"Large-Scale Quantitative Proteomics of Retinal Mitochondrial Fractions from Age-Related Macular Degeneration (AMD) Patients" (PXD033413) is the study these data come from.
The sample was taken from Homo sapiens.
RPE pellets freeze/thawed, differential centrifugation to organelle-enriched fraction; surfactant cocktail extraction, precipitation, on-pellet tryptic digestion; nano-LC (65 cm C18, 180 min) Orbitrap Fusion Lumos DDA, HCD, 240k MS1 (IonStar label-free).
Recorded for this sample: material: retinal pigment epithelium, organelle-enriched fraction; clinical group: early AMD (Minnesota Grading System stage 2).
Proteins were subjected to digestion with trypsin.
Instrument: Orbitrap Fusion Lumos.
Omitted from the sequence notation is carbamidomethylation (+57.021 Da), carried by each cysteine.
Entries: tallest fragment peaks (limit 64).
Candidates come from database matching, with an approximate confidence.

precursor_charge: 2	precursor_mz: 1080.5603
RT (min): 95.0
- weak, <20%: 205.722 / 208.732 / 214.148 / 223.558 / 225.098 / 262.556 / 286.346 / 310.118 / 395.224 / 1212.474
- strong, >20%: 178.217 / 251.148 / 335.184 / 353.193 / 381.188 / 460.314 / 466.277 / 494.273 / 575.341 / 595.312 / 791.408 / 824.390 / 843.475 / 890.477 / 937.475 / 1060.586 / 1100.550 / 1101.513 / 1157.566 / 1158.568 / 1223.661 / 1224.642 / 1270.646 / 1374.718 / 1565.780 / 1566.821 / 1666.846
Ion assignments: 225.098 is SH internal; 251.148 is HI internal; 353.193 is a4; 381.188 is b4; 460.314 is y4; 466.277 is a5; 494.273 is b5; 575.341 is y5; 595.312 is b6; 791.408 is y7; 824.390 is b9; 890.477 is y8; 937.475 is b10; 1060.586 is y10; 1100.550 is b11; 1157.566 is b12; 1158.568 is b12 isotope; 1223.661 is y11; 1270.646 is b13; 1565.780 is y15; 1666.846 is y16
Candidate: VGSHITGGDIYGIVSEN[Deamidated]SLIK, probability 0.99
PTMs: deamidation on N17
Molecular formula: C95H154N24O33
Bonds covered: 11 of 20
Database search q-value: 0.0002
Source protein: V-type proton ATPase catalytic subunit A (ATP6V1A, P38606)
Taxon: Homo sapiens
Measured neutral mass: 2159.106 Da
Order not fixed by the main ion series: V1-H4, G7-D9, S15-E16, S18-K21